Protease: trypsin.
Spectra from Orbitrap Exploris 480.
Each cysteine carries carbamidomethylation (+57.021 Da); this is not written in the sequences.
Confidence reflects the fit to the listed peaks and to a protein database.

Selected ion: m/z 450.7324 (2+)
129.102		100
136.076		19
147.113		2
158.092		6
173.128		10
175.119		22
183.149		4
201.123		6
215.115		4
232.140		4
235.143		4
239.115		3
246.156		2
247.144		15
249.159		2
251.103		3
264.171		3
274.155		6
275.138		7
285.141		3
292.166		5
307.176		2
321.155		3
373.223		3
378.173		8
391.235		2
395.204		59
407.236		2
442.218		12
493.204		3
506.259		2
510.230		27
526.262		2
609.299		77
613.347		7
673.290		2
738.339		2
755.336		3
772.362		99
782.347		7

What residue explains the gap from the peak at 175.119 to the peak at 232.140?
The interval measures 57.021 and matches glycine (G), residue mass 57.021.

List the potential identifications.
KYVDYGR, probability 0.99

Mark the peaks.
136.076: imm Y
158.092: y1-NH3
175.119: y1
215.115: y2-NH3
232.140: y2
264.171: a2
274.155: b2-H2O
275.138: b2-NH3
292.166: b2
373.223: b3-H2O
391.235: b3
395.204: y3
442.218: precursor-NH3++
493.204: y4-NH3
506.259: b4
510.230: y4
609.299: y5
755.336: y6-NH3
772.362: y6